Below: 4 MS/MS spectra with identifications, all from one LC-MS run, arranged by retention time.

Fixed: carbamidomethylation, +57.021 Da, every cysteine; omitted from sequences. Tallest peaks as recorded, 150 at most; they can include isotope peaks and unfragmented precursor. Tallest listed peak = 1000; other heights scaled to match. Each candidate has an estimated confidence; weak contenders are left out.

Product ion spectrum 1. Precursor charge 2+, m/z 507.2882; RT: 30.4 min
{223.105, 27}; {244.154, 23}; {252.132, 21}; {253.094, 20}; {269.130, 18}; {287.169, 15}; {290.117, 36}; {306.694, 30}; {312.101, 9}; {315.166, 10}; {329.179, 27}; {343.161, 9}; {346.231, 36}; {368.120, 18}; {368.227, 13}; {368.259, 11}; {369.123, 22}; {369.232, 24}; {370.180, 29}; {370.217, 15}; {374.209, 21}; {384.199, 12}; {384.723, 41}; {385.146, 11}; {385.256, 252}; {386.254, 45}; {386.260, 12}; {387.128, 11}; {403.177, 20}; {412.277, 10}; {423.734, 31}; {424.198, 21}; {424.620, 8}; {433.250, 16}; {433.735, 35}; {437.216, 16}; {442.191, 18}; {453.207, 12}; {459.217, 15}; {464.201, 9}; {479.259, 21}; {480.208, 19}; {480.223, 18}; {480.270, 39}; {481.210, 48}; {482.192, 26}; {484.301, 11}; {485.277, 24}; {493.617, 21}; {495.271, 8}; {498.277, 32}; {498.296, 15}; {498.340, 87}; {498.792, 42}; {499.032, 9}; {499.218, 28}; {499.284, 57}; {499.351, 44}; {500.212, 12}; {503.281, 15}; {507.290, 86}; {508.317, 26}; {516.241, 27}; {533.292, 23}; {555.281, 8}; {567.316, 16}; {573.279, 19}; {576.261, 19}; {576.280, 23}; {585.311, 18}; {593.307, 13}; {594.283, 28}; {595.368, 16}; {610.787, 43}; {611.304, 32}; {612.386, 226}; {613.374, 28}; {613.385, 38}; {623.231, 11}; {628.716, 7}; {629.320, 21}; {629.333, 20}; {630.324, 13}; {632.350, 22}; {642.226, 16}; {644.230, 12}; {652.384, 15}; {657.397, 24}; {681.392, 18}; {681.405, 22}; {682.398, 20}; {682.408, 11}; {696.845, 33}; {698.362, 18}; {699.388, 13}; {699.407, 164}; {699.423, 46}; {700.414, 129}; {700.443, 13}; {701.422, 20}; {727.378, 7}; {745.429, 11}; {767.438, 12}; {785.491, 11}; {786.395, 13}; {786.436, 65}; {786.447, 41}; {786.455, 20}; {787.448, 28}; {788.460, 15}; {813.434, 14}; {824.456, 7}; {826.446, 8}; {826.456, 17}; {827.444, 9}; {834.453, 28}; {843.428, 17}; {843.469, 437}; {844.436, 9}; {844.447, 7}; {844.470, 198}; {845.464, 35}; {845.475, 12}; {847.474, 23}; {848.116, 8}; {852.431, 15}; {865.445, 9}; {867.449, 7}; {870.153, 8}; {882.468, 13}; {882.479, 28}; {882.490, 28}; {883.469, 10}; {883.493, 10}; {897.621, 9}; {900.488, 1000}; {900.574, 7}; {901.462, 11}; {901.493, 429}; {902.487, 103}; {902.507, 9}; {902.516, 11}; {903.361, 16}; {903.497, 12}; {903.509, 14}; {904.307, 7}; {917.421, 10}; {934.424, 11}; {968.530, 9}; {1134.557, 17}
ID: IGGSSNLPIR (99%)
Chemical formula: C43H76N14O14
Precursor error: -4.6 ppm
Bonds covered: 7 of 9
Neutral mass: 1012.562 Da
Interpreted peaks:
y5++	306.694
b4+	315.166
y3-NH3+	368.227
y7-H2O++	384.723
y3+	385.256
y3+ 13C	386.260
y4+	498.340
b6-NH3+	499.218
prec++	507.290
b6+	516.241
y5+	612.386
y5+ 13C	613.385
b7+	629.320
b7+ 13C	630.324
y6-H2O+	681.405
y6-NH3+	682.398
y6-H2O+ 13C	682.408
y6+	699.407
y6+ 13C	700.414
y6+ 13C2	701.422
y7+	786.447
y7+ 13C	787.448
y8-NH3+	826.446
y8-NH3+ 13C	827.444
y8+	843.469
y8+ 13C	844.470
y8+ 13C2	845.475
y9-H2O+	882.479
y9+	900.488
y9+ 13C	901.493

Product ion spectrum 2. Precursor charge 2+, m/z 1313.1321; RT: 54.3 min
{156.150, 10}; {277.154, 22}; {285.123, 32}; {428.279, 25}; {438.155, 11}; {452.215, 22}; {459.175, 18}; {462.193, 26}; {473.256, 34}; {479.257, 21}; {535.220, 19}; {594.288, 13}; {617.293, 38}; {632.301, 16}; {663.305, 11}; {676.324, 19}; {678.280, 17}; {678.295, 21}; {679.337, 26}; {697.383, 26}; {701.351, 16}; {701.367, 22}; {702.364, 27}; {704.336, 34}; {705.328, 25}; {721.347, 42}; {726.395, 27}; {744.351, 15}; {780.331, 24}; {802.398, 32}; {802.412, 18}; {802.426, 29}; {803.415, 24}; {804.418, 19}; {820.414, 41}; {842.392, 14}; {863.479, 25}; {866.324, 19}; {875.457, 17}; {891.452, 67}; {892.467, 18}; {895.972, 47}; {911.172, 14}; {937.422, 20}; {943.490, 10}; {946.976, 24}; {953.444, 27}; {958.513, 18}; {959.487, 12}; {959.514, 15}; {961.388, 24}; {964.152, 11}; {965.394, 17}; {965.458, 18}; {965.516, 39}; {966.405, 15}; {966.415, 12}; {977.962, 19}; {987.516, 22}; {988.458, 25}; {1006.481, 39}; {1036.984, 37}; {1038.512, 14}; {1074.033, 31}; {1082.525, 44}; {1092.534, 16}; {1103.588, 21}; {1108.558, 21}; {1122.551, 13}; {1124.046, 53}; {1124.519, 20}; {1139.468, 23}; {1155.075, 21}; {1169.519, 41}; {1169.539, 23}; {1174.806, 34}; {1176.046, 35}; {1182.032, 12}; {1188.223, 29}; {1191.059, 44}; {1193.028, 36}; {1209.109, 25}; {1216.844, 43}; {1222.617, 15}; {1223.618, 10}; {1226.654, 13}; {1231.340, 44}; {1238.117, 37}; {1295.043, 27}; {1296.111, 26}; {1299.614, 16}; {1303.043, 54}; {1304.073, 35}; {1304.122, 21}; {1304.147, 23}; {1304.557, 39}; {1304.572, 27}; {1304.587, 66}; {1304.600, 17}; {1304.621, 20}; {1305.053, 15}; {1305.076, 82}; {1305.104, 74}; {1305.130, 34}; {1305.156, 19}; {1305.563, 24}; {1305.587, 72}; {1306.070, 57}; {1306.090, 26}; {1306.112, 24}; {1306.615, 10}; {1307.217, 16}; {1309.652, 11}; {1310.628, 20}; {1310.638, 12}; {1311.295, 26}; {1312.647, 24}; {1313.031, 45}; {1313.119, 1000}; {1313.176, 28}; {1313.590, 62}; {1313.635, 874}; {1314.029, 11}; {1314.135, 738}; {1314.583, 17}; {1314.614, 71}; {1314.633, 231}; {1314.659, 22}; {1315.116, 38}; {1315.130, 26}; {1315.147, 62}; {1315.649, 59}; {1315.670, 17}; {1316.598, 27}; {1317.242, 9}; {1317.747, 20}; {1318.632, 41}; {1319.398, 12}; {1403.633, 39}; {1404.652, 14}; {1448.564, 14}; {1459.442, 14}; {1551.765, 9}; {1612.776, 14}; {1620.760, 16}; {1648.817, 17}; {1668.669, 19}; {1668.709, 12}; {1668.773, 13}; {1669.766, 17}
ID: IYTTNGAVADYFSTYGVTDISNPR (99%)
Chemical formula: C117H173N29O40
Precursor error: +3.9 ppm
Bonds covered: 13 of 23
Neutral mass: 2624.250 Da
Interpreted peaks:
b2+	277.154
b4+	479.257
b6-H2O+	632.301
y6+	701.351
b7-NH3+	704.336
b7+	721.347
y7+	802.412
b8+	820.414
b9+	891.452
y18++	988.458
b10+	1006.481
y21++	1124.519
b11+	1169.539
y11+	1222.617
y11+ 13C	1223.618
prec-H2O++	1304.122
prec-NH3++	1304.600
y12+	1309.652
prec++	1313.119
b12+	1316.598
b13+	1403.633

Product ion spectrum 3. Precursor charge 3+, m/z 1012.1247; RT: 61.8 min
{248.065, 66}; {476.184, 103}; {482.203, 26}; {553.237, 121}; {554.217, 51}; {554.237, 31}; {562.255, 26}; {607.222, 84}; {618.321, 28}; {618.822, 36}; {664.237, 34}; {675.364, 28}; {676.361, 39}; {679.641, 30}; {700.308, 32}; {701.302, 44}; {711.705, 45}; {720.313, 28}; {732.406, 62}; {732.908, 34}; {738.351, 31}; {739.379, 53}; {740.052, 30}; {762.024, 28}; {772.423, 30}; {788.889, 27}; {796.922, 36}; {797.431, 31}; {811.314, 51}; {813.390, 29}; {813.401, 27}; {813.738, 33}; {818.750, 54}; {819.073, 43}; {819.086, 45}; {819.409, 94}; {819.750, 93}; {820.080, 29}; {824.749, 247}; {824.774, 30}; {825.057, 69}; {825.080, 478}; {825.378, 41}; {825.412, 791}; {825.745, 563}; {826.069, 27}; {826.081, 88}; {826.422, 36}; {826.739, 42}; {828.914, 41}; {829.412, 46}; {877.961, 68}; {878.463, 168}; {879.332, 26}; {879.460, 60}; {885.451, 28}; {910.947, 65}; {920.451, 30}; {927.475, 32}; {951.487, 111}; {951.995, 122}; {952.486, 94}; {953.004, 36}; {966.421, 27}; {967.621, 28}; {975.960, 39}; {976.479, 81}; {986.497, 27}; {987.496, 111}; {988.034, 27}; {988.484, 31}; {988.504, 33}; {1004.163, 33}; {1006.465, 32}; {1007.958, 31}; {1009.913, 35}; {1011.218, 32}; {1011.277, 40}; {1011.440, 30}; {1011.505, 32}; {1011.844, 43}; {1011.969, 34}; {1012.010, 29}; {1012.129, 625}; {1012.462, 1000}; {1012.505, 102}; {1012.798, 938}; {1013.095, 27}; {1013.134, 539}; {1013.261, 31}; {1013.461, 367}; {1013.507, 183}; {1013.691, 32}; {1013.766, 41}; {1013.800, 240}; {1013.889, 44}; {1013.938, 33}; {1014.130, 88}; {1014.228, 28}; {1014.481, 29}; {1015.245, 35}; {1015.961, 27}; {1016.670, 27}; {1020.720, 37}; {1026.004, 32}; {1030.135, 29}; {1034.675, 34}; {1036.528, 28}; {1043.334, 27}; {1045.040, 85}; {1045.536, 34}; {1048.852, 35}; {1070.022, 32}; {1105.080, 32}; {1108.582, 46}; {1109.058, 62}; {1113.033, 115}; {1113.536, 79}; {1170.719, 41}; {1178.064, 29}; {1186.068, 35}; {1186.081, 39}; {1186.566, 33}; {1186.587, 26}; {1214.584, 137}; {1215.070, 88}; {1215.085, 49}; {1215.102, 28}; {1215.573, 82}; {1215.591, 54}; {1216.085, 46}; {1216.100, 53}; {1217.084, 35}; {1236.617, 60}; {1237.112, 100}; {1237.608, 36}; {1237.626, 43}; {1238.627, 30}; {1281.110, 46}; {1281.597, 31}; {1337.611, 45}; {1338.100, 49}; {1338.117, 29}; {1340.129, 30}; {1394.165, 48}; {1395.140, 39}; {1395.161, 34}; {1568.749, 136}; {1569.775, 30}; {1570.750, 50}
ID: SCIDMGFSSVMYDGSHLPFEENIAISK (90%)
Chemical formula: C132H200N32O44S3
Precursor error: -1.2 ppm
Bonds covered: 8 of 26
Neutral mass: 3033.352 Da
Interpreted peaks:
b2+	248.065
b4+	476.184
b5+	607.222
b6+	664.237
b7+	811.314
y15++	828.914
y15++ 13C	829.412
y8-H2O+	885.451
y17++	975.960
prec-NH3+++	1006.465
prec+++	1012.129
prec+++ 13C	1012.462
prec+++ 13C2	1012.798
prec+++ 13C3	1013.134
y21++	1186.068
y21++ 13C	1186.566
y22++	1214.584
y22++ 13C	1215.085
y22++ 13C2	1215.591
y22++ 13C3	1216.085
y22++ 13C3	1216.100
y24++	1337.611
y24++ 13C	1338.117
y25++	1394.165

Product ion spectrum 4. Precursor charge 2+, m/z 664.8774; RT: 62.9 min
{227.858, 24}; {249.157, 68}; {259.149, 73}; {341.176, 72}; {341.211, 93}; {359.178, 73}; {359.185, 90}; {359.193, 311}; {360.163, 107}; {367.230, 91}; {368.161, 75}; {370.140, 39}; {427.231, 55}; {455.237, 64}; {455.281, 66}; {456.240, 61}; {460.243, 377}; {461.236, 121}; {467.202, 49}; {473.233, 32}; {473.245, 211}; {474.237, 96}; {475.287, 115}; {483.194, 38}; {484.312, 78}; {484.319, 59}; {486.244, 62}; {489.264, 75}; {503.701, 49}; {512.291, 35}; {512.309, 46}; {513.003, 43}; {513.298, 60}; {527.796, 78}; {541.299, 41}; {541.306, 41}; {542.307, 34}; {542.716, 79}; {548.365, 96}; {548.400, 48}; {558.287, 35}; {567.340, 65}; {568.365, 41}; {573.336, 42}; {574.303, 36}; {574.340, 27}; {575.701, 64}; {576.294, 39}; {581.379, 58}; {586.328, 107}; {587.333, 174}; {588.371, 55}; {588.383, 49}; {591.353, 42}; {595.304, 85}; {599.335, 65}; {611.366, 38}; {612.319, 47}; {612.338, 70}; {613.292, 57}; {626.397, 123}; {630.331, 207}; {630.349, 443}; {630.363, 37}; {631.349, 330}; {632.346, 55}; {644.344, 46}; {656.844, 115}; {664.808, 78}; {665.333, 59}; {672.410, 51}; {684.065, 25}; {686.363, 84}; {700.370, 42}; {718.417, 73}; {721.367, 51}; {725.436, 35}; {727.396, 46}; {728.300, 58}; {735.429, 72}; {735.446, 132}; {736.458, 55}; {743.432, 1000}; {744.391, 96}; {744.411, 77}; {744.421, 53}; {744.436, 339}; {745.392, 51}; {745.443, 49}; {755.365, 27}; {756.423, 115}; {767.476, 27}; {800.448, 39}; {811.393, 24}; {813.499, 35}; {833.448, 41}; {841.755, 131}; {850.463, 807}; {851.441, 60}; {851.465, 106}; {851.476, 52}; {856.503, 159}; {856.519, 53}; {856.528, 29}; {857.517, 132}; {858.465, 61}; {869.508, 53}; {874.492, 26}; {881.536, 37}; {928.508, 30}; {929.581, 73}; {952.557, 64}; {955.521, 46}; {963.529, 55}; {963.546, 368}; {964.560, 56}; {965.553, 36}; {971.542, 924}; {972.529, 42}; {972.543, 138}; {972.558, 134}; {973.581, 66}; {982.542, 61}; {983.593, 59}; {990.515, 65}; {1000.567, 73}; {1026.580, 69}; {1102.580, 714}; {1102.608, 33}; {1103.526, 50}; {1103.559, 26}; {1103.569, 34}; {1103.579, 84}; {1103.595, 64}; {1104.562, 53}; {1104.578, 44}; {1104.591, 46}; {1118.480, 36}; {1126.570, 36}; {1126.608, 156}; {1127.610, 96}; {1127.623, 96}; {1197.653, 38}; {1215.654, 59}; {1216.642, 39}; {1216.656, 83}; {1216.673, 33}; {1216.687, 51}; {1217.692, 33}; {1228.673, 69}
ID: LLMDLLGLTPDK (99%)
Chemical formula: C60H105N13O18S
Precursor error: -1.4 ppm
Bonds covered: 9 of 11
Neutral mass: 1327.740 Da
Interpreted peaks:
y3-H2O+	341.176
y3+	359.193
b4-H2O+	455.237
y4+	460.243
b4+	473.245
y5+	573.336
y5+ 13C	574.340
b5+	586.328
y11-H2O++	599.335
y6-H2O+	612.338
y6+	630.349
y6+ 13C	631.349
y7+	743.432
b7+	756.423
y8+	856.519
b8+	869.508
b9-H2O+	952.557
y9+	971.542
y9+ 13C	972.543
y10+	1102.580
y11-H2O+	1197.653
y11+	1215.654
y11+ 13C	1216.656
Looks chimeric with: GFYLDFLSLQK/2 at m/z 665.85, with b3+ 368.161, y4+ 475.287, y5+ 588.371, y6+ 735.446, y7+ 850.463, y8+ 963.546, y9+ 1126.608

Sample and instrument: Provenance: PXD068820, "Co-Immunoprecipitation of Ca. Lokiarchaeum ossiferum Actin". Species sampled: Candidatus Lokiarchaeum ossiferum. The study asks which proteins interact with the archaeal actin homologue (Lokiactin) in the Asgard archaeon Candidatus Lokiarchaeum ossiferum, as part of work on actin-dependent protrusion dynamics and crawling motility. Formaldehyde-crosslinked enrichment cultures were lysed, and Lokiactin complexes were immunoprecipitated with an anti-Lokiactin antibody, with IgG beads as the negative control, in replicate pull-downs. Experimental condition: material: formaldehyde-crosslinked cell lysate; treatment: IgG beads (control); extract: immunoprecipitation, on-bead digest. The protease used was trypsin. Instrument for these spectra: timsTOF HT.